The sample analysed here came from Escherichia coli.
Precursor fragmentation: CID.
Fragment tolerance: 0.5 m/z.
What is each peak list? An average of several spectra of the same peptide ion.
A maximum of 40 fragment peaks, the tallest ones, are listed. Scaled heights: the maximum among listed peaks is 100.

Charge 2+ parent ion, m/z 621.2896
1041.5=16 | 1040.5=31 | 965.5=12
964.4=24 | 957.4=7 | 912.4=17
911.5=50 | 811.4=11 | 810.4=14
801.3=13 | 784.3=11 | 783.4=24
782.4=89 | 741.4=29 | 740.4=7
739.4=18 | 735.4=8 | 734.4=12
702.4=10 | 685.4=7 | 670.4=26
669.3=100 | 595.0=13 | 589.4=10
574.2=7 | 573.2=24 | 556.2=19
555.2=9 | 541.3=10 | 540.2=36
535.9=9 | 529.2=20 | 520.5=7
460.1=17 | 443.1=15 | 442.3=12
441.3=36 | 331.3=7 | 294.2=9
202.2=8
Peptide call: SNEEIEVM[Oxidation]FK
Confidence: 99%
Other candidates: none found
Mods: oxidation on M8
Molecular formula: C53H84N12O20S
Bond coverage: 7 of 9
Assigned peaks: 202.2 b2; 294.2 y2; 441.3 y3; 442.3 y3 isotope; 443.1 b4-NH3; 460.1 b4; 540.2 y4; 541.3 y4 isotope; 555.2 b5-H2O; 556.2 b5-NH3; 573.2 b5; 574.2 b5 isotope; 669.3 y5; 670.4 y5 isotope; 685.4 b6-NH3; 702.4 b6; 782.4 y6; 783.4 y6 isotope; 801.3 b7; 911.5 y7; 912.4 y7 isotope; 1040.5 y8; 1041.5 y8 isotope